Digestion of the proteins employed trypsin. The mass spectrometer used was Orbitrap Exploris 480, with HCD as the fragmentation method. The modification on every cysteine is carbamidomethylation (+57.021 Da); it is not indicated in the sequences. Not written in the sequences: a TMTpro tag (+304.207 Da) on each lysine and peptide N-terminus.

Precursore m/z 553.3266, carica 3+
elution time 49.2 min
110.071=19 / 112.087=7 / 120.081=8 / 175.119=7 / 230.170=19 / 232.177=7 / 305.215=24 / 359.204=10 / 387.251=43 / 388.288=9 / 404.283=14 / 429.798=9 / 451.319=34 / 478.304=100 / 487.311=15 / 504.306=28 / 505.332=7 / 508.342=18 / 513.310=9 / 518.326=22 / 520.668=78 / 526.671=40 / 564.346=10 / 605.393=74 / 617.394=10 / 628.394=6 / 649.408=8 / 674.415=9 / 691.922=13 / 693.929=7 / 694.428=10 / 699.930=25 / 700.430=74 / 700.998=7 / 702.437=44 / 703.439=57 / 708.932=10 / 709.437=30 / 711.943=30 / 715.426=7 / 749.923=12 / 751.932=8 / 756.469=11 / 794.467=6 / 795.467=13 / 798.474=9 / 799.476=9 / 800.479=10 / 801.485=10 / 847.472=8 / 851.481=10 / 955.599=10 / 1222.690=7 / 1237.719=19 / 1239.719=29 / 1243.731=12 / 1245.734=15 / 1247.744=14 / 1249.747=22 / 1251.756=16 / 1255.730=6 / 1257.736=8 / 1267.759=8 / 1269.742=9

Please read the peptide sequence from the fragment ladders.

The precursor at m/z 553.3266 with charge 3+ has a neutral mass of 1656.958 Da.

y fragments, read from the C-terminus, starting with one water and one proton (19.018):
y1 451.319: +432.301 = K(+304.21)
y2 508.342: +57.023 = G
y3 605.393: +97.051 = P
From the last y ion up to MH+: 1052.57 = residues not identified by this step

b-ion ladder, read starting at the N-terminus, from a single proton (1.007):
b1 404.283: +403.276 = V with the terminal +304.21
b2 518.326: +114.043 = N
b3 617.394: +99.068 = V

From b 617.394, y 605.393 and the neutral mass: 436.19 = residues not identified by this step

The steps fix VNV<436.19>PGK, where a mass stands for residues that they leave open.

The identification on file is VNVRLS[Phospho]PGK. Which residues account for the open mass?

RLS[Phospho] accounts for the 436.19 gap (calc. 436.184).
The peptide's calculated mass is 1656.957 Da.

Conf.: secure, 99%
Annotation: [(112.09, "imm R-NH3"), (305.22, "cleaved tag"), (387.25, "b4++"), (404.28, "b1"), (451.32, "y1"), (478.30, "b6-H3PO4++"), (508.34, "y2"), (518.33, "b2"), (520.67, "precursor-H3PO4+++"), (605.39, "y3"), (617.39, "b3"), (674.42, "y4-H3PO4"), (756.47, "b4-NH3"), (955.60, "b6-H3PO4")]